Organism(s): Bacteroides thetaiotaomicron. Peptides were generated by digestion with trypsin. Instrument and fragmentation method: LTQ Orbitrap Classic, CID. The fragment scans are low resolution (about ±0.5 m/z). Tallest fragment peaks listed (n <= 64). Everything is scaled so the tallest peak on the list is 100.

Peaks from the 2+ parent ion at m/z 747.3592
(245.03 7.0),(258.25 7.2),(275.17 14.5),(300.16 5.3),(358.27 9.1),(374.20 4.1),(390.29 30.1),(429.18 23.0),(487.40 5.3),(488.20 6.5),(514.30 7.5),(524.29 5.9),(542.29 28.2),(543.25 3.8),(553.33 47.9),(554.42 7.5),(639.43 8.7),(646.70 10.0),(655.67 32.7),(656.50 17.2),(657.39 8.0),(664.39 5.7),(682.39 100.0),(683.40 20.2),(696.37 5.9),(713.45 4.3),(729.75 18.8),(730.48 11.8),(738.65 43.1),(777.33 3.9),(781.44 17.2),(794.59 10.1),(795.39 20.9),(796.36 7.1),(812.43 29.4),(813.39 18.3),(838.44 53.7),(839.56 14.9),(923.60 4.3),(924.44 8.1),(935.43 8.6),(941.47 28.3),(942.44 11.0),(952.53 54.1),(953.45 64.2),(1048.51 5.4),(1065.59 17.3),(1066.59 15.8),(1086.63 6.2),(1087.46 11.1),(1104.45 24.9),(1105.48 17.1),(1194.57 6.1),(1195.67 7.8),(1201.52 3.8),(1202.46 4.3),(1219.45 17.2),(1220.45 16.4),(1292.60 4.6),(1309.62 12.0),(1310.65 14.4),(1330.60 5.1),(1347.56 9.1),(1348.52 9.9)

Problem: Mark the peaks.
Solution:
* 258.25 = y2-NH3+
* 275.17 = y2+
* 300.16 = b3+
* 390.29 = y3+
* 429.18 = b4+
* 514.30 = a5+
* 524.29 = b5-H2O+
* 542.29 = b5+
* 543.25 = b5+ isotope
* 553.33 = y4+
* 554.42 = y4+ isotope
* 639.43 = b6-NH3+
* 655.67 = y11++
* 664.39 = y5-H2O+
* 682.39 = y5+
* 683.40 = y5+ isotope
* 696.37 = b7-NH3+
* 713.45 = b7+
* 738.65 = precursor-H2O++
* 781.44 = y6+
* 795.39 = b8-NH3+
* 796.36 = b8-NH3+ isotope
* 812.43 = b8+
* 813.39 = b8+ isotope
* 838.44 = y7+
* 839.56 = y7+ isotope
* 923.60 = b9-H2O+
* 924.44 = b9-NH3+
* 935.43 = y8-NH3+
* 941.47 = b9+
* 942.44 = b9+ isotope
* 952.53 = y8+
* 1048.51 = y9-NH3+
* 1065.59 = y9+
* 1086.63 = b10-H2O+
* 1087.46 = b10-NH3+
* 1104.45 = b10+
* 1105.48 = b10+ isotope
* 1194.57 = y10+
* 1201.52 = b11-H2O+
* 1202.46 = b11-NH3+
* 1219.45 = b11+
* 1220.45 = b11+ isotope
* 1292.60 = y11-NH3+
* 1309.62 = y11+
* 1330.60 = b12-NH3+
* 1347.56 = b12+

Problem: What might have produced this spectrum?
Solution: AIDELNGVEYDQK - 99%

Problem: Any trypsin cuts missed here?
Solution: Missed cleavages: none.